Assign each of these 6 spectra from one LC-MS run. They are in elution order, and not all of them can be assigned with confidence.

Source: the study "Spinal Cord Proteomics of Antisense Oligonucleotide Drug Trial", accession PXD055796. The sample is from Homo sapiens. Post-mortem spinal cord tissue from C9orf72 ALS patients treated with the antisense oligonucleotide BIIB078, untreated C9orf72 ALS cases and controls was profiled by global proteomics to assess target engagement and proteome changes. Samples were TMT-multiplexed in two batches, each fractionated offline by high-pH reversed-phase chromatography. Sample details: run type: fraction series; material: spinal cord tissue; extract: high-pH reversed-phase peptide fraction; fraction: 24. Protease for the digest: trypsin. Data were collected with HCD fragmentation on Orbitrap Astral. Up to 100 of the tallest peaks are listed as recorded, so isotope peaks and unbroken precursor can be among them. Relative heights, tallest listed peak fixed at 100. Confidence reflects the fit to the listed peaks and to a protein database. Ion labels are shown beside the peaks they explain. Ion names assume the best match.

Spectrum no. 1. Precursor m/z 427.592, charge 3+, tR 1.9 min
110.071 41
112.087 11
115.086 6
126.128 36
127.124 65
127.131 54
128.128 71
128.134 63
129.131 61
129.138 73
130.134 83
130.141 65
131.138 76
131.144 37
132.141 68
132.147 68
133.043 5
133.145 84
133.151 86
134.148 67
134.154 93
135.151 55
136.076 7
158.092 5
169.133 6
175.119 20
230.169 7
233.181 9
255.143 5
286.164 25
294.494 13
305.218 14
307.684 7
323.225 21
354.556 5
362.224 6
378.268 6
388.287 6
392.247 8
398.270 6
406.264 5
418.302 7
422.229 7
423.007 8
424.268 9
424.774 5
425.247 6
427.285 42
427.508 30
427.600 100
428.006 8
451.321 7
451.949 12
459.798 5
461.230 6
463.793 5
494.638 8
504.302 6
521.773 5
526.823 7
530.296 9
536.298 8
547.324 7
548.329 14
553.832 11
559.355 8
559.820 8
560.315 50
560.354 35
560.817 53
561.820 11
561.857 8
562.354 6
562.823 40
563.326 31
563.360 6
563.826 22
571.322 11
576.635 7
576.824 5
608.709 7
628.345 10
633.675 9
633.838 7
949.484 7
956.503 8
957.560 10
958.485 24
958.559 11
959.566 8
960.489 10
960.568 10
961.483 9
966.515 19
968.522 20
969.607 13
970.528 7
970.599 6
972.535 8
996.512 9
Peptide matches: unknown

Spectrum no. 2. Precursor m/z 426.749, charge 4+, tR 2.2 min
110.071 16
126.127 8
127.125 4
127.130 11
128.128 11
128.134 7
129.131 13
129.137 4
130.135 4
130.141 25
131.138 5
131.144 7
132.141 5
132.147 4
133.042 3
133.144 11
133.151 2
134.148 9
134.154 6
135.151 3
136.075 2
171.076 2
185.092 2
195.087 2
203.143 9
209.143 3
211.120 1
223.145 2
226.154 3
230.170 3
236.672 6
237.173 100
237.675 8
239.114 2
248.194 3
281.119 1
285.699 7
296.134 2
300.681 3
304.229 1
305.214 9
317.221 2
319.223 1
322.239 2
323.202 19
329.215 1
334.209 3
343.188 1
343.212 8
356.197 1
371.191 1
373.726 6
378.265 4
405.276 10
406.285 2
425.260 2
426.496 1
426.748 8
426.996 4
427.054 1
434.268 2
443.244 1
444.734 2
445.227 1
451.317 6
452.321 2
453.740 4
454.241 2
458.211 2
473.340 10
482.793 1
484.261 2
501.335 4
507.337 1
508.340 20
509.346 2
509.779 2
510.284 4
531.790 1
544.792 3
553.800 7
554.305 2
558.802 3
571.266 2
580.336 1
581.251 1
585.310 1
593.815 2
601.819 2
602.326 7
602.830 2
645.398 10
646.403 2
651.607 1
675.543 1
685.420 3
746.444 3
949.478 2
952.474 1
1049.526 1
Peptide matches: unidentified

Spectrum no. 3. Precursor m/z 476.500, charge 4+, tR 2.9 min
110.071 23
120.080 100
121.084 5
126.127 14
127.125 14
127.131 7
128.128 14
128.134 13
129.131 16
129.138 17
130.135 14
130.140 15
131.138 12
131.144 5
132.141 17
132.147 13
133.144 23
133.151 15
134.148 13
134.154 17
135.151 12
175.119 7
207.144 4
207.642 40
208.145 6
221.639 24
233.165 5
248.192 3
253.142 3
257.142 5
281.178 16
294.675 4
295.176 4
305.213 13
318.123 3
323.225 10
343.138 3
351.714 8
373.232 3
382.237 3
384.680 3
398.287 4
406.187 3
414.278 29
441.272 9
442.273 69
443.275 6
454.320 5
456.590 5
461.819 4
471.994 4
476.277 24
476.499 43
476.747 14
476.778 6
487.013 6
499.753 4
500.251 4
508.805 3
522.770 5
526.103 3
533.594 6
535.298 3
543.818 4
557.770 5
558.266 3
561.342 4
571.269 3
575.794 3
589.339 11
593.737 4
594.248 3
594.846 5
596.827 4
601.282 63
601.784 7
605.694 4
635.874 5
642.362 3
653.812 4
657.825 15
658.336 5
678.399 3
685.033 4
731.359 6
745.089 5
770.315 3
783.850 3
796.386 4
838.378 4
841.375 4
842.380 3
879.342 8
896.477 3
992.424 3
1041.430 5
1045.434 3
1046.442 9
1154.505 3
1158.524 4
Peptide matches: unknown

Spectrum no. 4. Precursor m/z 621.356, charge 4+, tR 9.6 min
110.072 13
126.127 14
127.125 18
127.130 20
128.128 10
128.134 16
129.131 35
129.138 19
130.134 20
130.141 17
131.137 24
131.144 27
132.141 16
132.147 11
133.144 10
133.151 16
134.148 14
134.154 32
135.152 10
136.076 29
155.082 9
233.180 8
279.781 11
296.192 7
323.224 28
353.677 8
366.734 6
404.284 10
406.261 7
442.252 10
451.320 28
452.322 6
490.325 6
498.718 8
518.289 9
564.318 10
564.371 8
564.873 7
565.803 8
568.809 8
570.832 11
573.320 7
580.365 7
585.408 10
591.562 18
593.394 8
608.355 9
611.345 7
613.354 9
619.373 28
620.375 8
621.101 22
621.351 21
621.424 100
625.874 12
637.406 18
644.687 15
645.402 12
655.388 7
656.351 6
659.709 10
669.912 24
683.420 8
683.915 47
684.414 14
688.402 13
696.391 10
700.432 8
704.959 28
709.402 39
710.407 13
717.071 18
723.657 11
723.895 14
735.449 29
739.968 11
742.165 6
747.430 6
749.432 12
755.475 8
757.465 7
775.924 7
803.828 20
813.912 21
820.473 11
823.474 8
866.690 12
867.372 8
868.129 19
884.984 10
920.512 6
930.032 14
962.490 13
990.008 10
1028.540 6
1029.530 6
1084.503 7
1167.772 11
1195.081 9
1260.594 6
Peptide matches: no peptide assigned

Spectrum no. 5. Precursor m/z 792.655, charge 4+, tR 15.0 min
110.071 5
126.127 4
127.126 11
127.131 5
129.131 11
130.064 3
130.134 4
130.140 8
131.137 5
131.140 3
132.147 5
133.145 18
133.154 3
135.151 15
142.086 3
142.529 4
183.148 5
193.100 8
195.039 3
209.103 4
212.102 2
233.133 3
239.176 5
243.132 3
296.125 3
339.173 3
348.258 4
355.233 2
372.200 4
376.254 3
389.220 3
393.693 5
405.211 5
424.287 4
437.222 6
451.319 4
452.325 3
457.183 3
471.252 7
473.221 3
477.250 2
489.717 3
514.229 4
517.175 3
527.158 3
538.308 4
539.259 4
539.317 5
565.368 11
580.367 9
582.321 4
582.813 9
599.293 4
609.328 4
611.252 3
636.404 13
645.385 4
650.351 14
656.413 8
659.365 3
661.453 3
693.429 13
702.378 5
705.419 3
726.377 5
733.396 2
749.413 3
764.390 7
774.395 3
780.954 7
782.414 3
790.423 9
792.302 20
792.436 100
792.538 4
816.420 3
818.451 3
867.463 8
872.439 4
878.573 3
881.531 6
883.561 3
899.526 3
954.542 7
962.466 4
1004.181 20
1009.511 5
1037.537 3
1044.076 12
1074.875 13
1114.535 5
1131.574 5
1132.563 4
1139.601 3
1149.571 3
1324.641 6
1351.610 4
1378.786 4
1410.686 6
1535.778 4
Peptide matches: unassigned

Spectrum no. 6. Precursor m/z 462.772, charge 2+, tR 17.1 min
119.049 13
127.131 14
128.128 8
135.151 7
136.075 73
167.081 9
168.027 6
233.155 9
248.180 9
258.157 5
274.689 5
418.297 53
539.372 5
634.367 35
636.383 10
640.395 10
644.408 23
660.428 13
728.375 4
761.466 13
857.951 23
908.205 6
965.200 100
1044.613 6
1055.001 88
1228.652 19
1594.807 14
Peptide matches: none found